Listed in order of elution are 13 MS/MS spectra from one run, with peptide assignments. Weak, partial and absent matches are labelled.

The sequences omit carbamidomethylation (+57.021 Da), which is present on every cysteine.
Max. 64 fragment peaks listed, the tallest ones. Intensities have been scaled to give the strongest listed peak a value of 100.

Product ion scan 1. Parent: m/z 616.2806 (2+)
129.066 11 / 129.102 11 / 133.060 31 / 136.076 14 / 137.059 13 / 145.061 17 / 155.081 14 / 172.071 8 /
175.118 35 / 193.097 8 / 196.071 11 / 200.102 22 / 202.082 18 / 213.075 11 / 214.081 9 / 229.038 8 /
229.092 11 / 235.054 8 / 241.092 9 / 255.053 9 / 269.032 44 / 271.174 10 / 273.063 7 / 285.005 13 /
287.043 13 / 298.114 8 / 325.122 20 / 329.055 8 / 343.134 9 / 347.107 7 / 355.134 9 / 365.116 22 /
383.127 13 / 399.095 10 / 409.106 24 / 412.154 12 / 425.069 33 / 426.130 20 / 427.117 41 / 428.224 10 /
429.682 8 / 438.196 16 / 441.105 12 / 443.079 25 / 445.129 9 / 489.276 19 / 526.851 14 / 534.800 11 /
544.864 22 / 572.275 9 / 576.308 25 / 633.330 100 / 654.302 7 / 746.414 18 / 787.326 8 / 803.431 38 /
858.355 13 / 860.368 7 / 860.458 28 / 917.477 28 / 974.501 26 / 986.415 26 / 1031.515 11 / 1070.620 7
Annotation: 133.06 is y1+ +N, 129.07 is b2+ +AG, 200.10 is b3+ +A, 654.30 is b7+, 858.36 is b9+ +GM[+15.9949], 429.68 is b9++, 986.42 is b10+ +Q
Rank 1: AGAVMHSGM[+15.9949]QIN
ID confidence: 70%
Close rivals: AGAVM[+15.9949]HSGMQIN, probability 5%
Localization is not certain.
Measured neutral mass: 1230.547 Da

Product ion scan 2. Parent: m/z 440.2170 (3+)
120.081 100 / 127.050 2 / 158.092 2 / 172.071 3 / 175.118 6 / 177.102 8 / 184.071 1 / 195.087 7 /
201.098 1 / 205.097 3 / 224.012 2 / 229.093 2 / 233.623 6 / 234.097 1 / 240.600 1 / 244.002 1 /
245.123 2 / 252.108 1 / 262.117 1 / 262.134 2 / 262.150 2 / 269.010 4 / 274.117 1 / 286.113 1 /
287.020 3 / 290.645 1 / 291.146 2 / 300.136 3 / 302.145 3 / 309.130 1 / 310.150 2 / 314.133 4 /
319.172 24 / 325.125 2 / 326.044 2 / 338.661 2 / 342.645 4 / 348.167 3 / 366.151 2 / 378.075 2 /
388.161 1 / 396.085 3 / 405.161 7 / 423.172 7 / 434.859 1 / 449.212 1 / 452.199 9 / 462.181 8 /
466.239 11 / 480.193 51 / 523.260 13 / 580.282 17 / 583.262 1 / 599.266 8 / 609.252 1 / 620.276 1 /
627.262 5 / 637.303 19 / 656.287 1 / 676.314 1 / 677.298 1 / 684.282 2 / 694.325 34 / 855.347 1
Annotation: 175.12 is y1+ +R, 262.15 is y2+ +S, 319.17 is y3+ +G, 466.24 is y4+ +F, 233.62 is y4++, 523.26 is y5+ +G, 262.13 is y5++, 580.28 is y6+ +G, 290.65 is y6++, 158.09 is y1-NH3+, 245.12 is y2-NH3+, 302.15 is y3-NH3+, 449.21 is y4-NH3+, 177.10 is int GF-CO, 205.10 is int GF, 262.12 is int GGF, 120.08 is immonium F
Rank 1: YGFRSGAGGFGSR
ID confidence: 85%
Modifications: none
Backbone bonds with an ion: 6 of 12
Protein: Keratin, type II cytoskeletal 3 (KRT3, P12035)
Measured neutral mass: 1317.629 Da
Termini: one end was not made by the enzyme
Stretches of unproven order: Y1-A7

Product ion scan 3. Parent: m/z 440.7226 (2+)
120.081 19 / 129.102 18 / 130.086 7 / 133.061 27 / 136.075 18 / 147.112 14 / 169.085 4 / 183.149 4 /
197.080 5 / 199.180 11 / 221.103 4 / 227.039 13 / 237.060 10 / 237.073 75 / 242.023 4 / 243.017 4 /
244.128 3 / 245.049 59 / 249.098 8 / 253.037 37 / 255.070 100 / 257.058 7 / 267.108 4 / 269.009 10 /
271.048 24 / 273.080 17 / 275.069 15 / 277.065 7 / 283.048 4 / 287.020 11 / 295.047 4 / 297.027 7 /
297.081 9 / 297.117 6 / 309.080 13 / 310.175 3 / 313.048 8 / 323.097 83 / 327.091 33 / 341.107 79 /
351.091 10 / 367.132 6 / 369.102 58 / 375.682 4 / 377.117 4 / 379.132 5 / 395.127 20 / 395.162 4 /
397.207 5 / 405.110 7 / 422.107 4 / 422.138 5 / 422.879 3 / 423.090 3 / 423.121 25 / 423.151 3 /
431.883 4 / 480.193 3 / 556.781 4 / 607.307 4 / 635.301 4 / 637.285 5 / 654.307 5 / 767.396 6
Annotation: no assignments
Rank 1: no confident match
Measured neutral mass: 879.431 Da

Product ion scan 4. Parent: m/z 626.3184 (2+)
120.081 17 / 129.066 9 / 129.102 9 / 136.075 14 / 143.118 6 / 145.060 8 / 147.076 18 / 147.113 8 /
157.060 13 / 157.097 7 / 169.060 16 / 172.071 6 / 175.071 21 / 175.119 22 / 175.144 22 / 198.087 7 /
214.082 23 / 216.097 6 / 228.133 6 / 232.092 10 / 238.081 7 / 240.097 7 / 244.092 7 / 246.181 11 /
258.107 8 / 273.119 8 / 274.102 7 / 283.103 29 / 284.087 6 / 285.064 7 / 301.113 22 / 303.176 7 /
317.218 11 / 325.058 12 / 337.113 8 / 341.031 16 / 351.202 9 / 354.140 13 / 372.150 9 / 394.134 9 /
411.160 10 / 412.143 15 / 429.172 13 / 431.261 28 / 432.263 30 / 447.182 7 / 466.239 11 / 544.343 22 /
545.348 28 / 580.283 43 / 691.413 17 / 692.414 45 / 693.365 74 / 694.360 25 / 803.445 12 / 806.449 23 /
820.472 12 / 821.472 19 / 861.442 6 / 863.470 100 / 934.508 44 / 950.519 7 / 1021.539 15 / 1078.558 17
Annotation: 175.12 is y1+ +R, 303.18 is y2+ +Q, 861.44 is y8+, 157.10 is b2+ +VG, 228.13 is b3+ +A, 129.10 is a2+, 136.08 is immonium Y
Rank 1: VGAYSTLEGAQR
ID confidence: 60%
Measured neutral mass: 1250.622 Da

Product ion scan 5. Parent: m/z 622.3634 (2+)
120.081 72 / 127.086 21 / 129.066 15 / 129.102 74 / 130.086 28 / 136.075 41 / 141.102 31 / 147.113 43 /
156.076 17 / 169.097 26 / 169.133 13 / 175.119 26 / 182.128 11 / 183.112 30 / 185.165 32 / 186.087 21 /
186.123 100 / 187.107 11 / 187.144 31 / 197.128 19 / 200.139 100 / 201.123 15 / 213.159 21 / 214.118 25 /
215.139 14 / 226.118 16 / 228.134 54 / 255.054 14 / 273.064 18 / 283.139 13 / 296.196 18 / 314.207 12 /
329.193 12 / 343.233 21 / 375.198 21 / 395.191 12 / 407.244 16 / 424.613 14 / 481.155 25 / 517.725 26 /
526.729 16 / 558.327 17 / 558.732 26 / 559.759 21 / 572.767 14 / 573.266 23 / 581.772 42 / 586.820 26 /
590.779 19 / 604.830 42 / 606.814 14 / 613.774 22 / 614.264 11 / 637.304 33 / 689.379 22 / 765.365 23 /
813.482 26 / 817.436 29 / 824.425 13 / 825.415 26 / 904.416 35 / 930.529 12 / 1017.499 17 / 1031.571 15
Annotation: 147.11 is y1+ +K, 343.23 is y3+ +PV, 689.38 is y7+, 817.44 is y8+ +Q, 930.53 is y9+ +I, 1031.57 is y10+ +T, 213.16 is b2+ +VL, 314.21 is b3+ +T, 129.10 is y1-H2O+, 130.09 is y1-NH3+, 296.20 is b3-H2O+, 185.17 is a2+
Rank 1: VLTIQSSATPVK
ID confidence: 99%
Modifications: none
Backbone bonds with an ion: 6 of 11
Protein: BMP-2-inducible protein kinase (BMP2K, Q9NSY1)
Measured neutral mass: 1242.712 Da
Termini: one end was not made by the enzyme
Stretches of unproven order: V1-L2, S6-T9, P10-V11

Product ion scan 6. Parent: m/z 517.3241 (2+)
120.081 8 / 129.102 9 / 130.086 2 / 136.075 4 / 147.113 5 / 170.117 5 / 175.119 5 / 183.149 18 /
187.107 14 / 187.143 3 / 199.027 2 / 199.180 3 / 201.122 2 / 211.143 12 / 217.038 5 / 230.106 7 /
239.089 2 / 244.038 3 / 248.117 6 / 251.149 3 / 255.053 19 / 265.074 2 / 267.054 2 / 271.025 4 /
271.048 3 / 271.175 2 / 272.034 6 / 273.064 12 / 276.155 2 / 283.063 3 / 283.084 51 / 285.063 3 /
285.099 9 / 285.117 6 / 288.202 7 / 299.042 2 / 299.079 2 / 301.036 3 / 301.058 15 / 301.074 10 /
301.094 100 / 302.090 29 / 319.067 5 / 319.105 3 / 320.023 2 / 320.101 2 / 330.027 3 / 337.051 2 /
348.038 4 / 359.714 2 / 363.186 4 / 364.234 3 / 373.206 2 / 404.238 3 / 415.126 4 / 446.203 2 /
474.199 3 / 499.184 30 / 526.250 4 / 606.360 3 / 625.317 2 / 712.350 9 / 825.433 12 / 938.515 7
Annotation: 187.11 is y2+ +PA, 404.24 is y7++, 364.23 is b3+ +LIH, 606.36 is b5+ +LE, 199.18 is a2+
Rank 1: LIHLEIKPA
ID confidence: 30%
Measured neutral mass: 1032.634 Da

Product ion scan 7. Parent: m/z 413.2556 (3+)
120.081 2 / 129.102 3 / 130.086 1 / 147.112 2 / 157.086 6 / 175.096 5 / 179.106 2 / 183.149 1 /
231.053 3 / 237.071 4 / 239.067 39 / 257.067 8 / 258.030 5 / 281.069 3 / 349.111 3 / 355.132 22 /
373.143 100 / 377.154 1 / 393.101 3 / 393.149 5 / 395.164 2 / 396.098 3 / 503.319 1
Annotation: 147.11 is y1+ +K, 503.32 is y5+, 129.10 is y1-H2O+, 130.09 is y1-NH3+, 183.15 is a2+
Rank 1: PLKPADLTALAK
ID confidence: 55%
Measured neutral mass: 1236.745 Da

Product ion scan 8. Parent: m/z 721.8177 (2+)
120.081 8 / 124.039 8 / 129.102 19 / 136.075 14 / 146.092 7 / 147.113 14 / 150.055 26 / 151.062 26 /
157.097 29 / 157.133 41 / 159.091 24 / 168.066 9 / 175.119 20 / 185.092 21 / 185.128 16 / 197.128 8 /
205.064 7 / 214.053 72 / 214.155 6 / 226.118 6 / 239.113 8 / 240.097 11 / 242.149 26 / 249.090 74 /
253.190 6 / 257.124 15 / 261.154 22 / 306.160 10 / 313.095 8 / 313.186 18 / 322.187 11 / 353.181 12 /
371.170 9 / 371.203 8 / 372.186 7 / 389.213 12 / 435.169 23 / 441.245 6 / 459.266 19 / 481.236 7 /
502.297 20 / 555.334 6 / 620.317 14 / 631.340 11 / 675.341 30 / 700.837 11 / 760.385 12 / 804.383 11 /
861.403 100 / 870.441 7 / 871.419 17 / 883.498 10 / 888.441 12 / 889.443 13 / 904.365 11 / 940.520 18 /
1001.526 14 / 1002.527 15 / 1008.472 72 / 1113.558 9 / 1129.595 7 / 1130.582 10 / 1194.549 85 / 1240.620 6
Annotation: 175.12 is y1+ +R, 459.27 is y4+ +ANV, 675.34 is y6+ +SE, 804.38 is y7+ +E, 861.40 is y8+ +G, 1008.47 is y9+ +F, 1194.55 is y10+ +W, 249.09 is b2+ +TM[+15.9949], 435.17 is b3+ +W, 371.20 is y3-NH3+, 185.09 is b2-CH4SO+, 371.17 is b3-CH4SO+, 120.08 is immonium F, 159.09 is immonium W
Rank 1: TM[+15.9949]WFGESEANVR
ID confidence: 99%
Modifications: oxidation on M2
Backbone bonds with an ion: 7 of 11
Protein: Transitional endoplasmic reticulum ATPase (VCP, P55072)
Measured neutral mass: 1441.621 Da
Termini: one end was not made by the enzyme
Stretches of unproven order: T1-M2, S7-E8, A9-V11

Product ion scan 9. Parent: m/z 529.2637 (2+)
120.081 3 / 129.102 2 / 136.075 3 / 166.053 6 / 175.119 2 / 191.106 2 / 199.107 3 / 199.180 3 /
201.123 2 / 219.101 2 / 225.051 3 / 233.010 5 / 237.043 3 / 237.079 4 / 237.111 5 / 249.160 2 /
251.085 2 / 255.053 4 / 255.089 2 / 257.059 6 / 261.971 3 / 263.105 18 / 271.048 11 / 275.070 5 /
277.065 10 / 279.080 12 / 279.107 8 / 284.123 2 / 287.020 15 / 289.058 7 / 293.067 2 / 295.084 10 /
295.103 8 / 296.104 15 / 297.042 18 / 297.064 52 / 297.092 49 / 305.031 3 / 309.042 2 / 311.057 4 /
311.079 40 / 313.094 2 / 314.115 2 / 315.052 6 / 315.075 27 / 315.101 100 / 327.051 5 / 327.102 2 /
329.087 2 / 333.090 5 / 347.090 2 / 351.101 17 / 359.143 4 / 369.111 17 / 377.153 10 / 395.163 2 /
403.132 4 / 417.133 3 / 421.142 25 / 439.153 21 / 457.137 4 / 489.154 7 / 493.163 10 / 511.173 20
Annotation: no assignments
Rank 1: no confident match
Measured neutral mass: 1056.513 Da

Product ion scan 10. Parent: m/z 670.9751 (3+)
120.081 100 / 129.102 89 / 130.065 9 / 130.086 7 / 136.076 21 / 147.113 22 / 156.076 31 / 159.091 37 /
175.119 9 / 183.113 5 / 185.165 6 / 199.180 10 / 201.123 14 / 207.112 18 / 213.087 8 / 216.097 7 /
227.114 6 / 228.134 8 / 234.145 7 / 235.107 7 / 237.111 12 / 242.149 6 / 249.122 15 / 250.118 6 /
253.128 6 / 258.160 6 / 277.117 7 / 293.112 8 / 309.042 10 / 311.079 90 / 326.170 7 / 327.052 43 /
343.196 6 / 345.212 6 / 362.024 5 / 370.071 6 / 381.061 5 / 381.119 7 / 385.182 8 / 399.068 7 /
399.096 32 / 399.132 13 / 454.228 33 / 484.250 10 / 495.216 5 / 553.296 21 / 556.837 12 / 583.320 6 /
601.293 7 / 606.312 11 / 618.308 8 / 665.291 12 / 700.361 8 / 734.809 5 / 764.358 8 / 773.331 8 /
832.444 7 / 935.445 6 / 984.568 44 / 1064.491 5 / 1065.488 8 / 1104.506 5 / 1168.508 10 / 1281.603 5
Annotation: 175.12 is y1+ +R, 665.29 is y5+, 764.36 is y6+ +V, 1168.51 is y10+, 1281.60 is y11+ +L, 235.11 is b2+ +FS, 601.29 is y5-CH4SO+, 700.36 is y6-CH4SO+, 207.11 is a2+, 120.08 is immonium F
Rank 1: FSEDLHLSSTEVDDM[+15.9949]IR picked at isotope +1
ID confidence: 75%
Measured neutral mass: 2009.903 Da (M+1 peak)

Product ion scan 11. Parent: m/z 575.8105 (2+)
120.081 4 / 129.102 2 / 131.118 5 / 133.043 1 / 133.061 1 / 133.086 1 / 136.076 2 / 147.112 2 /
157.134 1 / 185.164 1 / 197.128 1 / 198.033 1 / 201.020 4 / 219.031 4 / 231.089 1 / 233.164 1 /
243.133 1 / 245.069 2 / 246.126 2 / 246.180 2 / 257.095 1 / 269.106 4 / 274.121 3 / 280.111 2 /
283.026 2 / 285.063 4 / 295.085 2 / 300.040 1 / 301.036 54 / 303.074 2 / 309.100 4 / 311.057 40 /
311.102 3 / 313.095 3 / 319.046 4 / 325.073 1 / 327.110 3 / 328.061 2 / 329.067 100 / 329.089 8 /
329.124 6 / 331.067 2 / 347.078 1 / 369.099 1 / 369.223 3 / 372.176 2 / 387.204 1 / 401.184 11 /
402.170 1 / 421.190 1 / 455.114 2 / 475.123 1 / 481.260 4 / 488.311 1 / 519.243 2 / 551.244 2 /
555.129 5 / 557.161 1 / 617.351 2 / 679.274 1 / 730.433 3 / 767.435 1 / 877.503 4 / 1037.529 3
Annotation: 147.11 is y1+ +K, 246.18 is y2+ +V, 488.31 is y4+ +EI, 617.35 is y5+ +E, 730.43 is y6+ +I, 877.50 is y7+ +F, 1037.53 is y8+ +C, 274.12 is b2+ +IC, 421.19 is b3+ +F, 129.10 is y1-H2O+, 246.13 is a2+, 120.08 is immonium F, 133.04 is immonium C(cam)
Rank 1: ICFIEEIVK
ID confidence: 90%
Modifications: only the fixed ones
Backbone bonds with an ion: 7 of 8
Protein: Conserved oligomeric Golgi complex subunit 5 (COG5, Q9UP83)
Measured neutral mass: 1149.606 Da
Termini: one end was not made by the enzyme
Stretches of unproven order: E6-I7

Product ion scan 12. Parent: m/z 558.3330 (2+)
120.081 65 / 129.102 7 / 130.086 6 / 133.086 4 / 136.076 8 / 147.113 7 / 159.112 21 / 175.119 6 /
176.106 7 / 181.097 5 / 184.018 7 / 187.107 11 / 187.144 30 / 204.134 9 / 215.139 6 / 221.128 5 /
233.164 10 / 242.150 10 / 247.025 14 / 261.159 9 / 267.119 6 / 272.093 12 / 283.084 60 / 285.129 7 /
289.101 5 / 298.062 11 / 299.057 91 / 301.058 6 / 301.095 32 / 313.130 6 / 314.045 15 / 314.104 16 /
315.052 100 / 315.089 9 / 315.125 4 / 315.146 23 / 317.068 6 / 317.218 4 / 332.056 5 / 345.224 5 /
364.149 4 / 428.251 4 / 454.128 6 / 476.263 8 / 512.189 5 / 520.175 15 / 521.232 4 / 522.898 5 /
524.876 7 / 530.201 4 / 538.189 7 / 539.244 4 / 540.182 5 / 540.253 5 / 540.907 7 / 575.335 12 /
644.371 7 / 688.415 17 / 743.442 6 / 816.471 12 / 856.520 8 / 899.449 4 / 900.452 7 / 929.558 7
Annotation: 175.12 is y1+ +R, 476.26 is y4+ +GML, 575.34 is y5+ +V, 688.42 is y6+ +L, 816.47 is y7+ +Q, 929.56 is y8+ +L, 187.11 is b2+ +SV, 428.25 is b4+ +LQ, 159.11 is a2+
Rank 1: SVLQLVGMLR
ID confidence: 90%
Modifications: none
Backbone bonds with an ion: 6 of 9
Protein: Ephrin type-A receptor 2 (EPHA2, P29317)
Measured neutral mass: 1114.651 Da
Termini: one end was not made by the enzyme
Stretches of unproven order: S1-V2, G7-L9

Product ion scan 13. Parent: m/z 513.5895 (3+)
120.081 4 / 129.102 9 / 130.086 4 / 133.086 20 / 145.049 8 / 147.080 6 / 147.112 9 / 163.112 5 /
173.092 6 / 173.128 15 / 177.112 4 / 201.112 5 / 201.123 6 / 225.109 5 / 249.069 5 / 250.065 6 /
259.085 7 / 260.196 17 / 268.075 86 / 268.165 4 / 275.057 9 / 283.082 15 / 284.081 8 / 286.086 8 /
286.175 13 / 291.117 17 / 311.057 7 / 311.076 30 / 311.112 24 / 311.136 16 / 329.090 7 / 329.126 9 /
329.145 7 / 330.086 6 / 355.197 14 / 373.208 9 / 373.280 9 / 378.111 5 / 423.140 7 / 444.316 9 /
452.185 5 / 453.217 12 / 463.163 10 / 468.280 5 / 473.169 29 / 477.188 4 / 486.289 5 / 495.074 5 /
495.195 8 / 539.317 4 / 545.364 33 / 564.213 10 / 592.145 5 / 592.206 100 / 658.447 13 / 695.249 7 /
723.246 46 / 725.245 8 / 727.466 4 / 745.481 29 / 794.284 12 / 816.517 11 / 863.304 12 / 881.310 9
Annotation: 147.11 is y1+ +K, 260.20 is y2+ +L, 373.28 is y3+ +I, 444.32 is y4+ +A, 545.36 is y5+ +T, 658.45 is y6+ +L, 745.48 is y7+ +S, 816.52 is y8+ +A, 463.16 is b4+, 592.21 is b5+ +E, 723.25 is b6+ +M, 794.28 is b7+ +A, 881.31 is b8+ +S, 129.10 is y1-H2O+, 130.09 is y1-NH3+, 727.47 is y7-H2O+, 863.30 is b8-H2O+, 564.21 is a5+, 695.25 is a6+, 268.17 is int LTA-H2O, 286.18 is int LTA, 373.21 is int ASLT, 120.08 is immonium F
Rank 1: M[+15.9949]FE[-18.0106]GEMASLTAILK
ID confidence: 55%
Close rivals: M[+15.9949]FEGE[-18.0106]MASLTAILK, probability 30%
Localization is not certain.
Protein: Ketosamine-3-kinase (FN3KRP, Q9HA64)
Measured neutral mass: 1537.747 Da

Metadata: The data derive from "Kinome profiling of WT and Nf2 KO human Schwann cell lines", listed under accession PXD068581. Biological source: Homo sapiens. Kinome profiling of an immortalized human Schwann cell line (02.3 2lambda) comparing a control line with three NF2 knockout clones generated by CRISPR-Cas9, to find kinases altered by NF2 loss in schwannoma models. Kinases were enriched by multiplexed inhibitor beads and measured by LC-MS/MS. Cell lysates (1 mg protein) enriched on multiplexed kinase inhibitor beads (MIB), eluted, reduced, alkylated, trypsin digested, desalted; nanoLC C18 120-min gradient, Orbitrap data-dependent HCD MS/MS. Experimental condition: strain: hTERT ipn02.3 2lambda Schwann cell line; material: cultured Schwann cells; genotype: NF2 knockout; clone: NF2 knockout clone 3; medium: DMEM with 10% fetal bovine serum; extract: multiplexed kinase inhibitor bead (MIB) enrichment. The proteins had been digested by trypsin. How were the spectra acquired? On Q Exactive HF, using HCD.